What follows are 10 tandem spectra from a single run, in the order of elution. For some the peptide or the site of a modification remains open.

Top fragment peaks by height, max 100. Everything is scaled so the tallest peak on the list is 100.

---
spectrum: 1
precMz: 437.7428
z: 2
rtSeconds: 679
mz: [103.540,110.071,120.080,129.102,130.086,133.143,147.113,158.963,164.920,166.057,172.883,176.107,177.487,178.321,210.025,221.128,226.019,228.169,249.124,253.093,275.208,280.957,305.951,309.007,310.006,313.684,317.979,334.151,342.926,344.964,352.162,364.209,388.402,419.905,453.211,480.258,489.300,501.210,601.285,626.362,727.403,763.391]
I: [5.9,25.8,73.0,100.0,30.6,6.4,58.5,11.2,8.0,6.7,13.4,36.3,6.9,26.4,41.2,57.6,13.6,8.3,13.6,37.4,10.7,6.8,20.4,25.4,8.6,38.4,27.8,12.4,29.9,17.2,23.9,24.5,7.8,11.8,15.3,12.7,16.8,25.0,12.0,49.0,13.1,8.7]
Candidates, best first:
  FTHDVKK	strong, 95%
Matched peaks: 147.113 -> y1 +K, 275.208 -> y2 +K, 489.300 -> y4 +DV, 626.362 -> y5 +H, 313.684 -> y5++, 727.403 -> y6 +T, 364.209 -> y6++, 249.124 -> b2 +FT, 501.210 -> b4 +HD, 129.102 -> y1-H2O, 130.086 -> y1-NH3, 221.128 -> a2, 228.169 -> internal VK, 253.093 -> internal HD, 352.162 -> internal HDV, 453.211 -> internal THDV, 480.258 -> internal HDVK, 110.071 -> imm(H), 120.080 -> imm(F)

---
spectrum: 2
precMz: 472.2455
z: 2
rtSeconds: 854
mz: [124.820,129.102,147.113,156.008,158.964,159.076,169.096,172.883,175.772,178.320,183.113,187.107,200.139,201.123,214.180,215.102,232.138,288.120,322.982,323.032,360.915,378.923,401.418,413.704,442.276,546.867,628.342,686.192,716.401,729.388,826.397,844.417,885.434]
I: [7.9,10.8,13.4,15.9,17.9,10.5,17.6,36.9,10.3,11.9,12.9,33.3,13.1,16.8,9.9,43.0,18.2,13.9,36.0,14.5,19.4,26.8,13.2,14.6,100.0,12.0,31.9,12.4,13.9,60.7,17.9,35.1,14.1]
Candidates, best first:
  VDTGEPIGR	strong, 90%
Matched peaks: 232.138 -> y2 +GR, 442.276 -> y4 +PI, 628.342 -> y6 +GE, 729.388 -> y7 +T, 844.417 -> y8 +D, 215.102 -> b2 +VD, 826.397 -> y8-H2O, 413.704 -> y8-H2O++, 187.107 -> a2, 159.076 -> internal TG, 288.120 -> internal TGE

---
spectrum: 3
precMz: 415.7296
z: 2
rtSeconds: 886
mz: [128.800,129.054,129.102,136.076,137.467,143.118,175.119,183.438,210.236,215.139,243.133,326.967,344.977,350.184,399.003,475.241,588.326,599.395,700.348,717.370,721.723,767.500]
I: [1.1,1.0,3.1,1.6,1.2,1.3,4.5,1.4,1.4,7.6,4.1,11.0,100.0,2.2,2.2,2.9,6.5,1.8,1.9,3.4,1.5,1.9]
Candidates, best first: no confident match

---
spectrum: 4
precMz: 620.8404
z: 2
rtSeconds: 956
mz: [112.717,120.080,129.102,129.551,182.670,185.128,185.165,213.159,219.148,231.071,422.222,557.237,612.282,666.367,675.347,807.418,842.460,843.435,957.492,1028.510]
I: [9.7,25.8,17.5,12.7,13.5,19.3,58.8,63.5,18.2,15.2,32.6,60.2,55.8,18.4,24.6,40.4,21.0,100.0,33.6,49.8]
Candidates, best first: unassigned

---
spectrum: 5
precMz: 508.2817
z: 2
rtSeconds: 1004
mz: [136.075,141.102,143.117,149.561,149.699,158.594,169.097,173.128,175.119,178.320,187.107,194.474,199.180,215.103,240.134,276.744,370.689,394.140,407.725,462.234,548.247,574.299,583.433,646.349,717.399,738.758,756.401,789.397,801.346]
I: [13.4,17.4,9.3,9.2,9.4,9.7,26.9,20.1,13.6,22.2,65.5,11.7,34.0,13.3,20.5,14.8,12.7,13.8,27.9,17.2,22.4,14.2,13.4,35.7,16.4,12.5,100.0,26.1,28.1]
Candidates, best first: unassigned

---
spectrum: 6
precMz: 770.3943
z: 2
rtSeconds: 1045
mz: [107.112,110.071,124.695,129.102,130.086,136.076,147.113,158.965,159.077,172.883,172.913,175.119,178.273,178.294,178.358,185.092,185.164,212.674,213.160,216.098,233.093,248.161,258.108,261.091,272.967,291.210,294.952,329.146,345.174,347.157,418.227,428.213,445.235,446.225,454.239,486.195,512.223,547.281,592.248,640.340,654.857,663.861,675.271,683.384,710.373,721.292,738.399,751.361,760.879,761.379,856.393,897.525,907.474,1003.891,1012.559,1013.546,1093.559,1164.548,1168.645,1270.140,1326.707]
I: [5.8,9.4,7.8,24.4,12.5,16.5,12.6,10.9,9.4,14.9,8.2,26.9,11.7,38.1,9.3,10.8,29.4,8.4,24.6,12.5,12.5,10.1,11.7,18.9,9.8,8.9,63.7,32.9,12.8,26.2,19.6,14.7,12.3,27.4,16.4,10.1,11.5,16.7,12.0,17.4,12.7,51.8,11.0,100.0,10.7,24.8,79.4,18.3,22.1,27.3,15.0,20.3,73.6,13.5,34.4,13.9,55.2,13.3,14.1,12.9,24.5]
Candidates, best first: no confident match

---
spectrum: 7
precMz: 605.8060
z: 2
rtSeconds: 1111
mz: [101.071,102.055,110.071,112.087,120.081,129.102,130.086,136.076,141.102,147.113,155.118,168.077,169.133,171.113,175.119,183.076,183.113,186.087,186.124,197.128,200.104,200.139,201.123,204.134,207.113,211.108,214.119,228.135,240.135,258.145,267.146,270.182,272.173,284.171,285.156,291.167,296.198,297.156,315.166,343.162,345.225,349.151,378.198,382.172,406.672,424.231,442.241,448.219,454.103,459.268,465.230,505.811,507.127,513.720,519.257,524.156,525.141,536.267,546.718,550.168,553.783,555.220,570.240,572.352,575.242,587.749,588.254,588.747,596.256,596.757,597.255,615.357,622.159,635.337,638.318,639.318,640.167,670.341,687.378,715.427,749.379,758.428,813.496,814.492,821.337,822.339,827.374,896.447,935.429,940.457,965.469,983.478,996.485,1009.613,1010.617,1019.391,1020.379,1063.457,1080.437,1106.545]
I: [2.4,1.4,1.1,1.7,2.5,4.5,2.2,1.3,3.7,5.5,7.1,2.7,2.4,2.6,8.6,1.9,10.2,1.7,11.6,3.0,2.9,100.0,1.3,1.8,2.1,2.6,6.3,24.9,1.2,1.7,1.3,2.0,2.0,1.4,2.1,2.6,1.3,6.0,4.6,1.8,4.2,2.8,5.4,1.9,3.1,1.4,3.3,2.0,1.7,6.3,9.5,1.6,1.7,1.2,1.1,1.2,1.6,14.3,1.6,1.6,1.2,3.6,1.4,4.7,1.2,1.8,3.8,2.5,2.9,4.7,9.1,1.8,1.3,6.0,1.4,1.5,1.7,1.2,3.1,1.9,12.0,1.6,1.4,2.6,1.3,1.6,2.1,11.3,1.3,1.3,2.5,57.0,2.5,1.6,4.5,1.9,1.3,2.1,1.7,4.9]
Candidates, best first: not identified

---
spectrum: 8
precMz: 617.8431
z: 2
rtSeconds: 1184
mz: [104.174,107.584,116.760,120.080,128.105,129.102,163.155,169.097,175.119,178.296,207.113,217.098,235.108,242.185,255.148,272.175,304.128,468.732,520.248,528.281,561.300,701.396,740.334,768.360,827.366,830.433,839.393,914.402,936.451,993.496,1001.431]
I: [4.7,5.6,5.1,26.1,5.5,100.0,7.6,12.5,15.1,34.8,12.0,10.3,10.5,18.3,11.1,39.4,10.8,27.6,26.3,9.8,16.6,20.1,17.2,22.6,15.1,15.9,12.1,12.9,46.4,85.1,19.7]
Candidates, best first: unidentified
Seems to contain ions of: FSSSSGYGGGSSR [z=2] - 175.119 -> y1, 235.108 -> b2, 520.248 -> y6, 740.334 -> y8, 827.366 -> y9, 914.402 -> y10, 1001.431 -> y11

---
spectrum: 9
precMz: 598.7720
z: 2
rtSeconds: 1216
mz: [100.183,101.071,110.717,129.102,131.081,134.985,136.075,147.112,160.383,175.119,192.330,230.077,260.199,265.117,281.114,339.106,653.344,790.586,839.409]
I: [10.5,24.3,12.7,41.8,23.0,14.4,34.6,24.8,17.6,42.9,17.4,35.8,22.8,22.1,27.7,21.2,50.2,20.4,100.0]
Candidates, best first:
  DNQGESMFLR	strong, 90%
Matched peaks: 175.119 -> y1 +R, 653.344 -> y5, 839.409 -> y7 +GE, 230.077 -> b2 +DN, 101.071 -> imm(Q)

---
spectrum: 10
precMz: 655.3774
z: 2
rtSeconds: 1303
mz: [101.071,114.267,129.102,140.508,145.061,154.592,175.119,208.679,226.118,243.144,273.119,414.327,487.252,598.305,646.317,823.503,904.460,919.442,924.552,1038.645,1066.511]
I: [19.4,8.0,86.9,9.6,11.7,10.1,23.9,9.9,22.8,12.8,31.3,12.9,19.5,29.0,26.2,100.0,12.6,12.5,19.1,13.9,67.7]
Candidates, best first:
  SGQLTPPQIQLK	strong, 90%
Matched peaks: 823.503 -> y7, 924.552 -> y8 +T, 145.061 -> b2 +SG, 273.119 -> b3 +Q, 487.252 -> b5 +LT, 129.102 -> y1-H2O, 101.071 -> imm(Q)

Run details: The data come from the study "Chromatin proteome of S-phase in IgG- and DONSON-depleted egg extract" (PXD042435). The sample was prepared from Xenopus laevis. The sample: material: egg extract replicating chromatin; fraction: band 06. Digestion protease: trypsin. Measurements were performed with Orbitrap Fusion Lumos as the instrument.